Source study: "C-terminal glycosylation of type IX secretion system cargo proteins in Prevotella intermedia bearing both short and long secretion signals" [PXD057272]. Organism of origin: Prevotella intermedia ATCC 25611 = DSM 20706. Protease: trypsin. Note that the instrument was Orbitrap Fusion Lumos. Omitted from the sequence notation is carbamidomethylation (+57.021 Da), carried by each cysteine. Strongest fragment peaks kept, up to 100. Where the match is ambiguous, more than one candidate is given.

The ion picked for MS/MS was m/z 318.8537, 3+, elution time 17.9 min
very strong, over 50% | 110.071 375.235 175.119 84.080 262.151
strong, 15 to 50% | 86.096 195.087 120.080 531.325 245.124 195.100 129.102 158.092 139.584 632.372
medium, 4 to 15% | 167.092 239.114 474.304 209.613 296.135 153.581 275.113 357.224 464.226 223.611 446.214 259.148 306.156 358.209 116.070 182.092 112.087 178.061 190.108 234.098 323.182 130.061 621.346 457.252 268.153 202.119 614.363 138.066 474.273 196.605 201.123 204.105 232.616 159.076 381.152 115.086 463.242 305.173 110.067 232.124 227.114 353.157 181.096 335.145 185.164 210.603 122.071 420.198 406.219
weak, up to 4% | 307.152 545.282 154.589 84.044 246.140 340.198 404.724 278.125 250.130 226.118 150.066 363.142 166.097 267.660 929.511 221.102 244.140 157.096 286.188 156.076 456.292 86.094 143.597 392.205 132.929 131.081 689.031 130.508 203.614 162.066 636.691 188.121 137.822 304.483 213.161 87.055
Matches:
- KGHTGVISR (0.99)
Precursor error: -1.5 ppm | Explained intensity: 70% | Backbone bonds with an ion: 6 of 8 | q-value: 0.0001 | From protein: Succinate--CoA ligase [ADP-forming] subunit alpha (sucD, A0A0H5B3L8) | Protein positions: 145-153 | Observed mass: 953.539 Da | Order not fixed by the main ion series: K1-H3
Annotation:
imm(K-NH3)	84.080
imm(L/I)	86.096
imm(H)	110.071
imm(R-NH3)	112.087
internal GV-CO	129.102
internal TG-CO	131.081
b3-NH3++	153.581
internal GV	157.096
y1-NH3	158.092
internal TG	159.076
internal GH-CO	167.092
y1	175.119
internal VI-CO	185.164
y3++	188.121
internal GH	195.087
internal IS	201.123
b4-H2O++	203.614
b4-NH3++	204.105
internal VI	213.161
internal HT-H2O	221.102
b5-H2O++	232.124
b5-NH3++	232.616
internal HT	239.114
y2-H2O	244.140
y2-NH3	245.124
y2	262.151
internal GHT-H2O	278.125
internal GHT	296.135
b3-H2O	305.173
b3-NH3	306.156
b3	323.182
internal GHTG	353.157
y3-H2O	357.224
y3-NH3	358.209
y3	375.235
y8-H2O++	404.724
b4-H2O	406.219
y4-H2O	456.292
b5-H2O	463.242
b5-NH3	464.226
y4	474.304
y5	531.325
y6-H2O	614.363
y6	632.372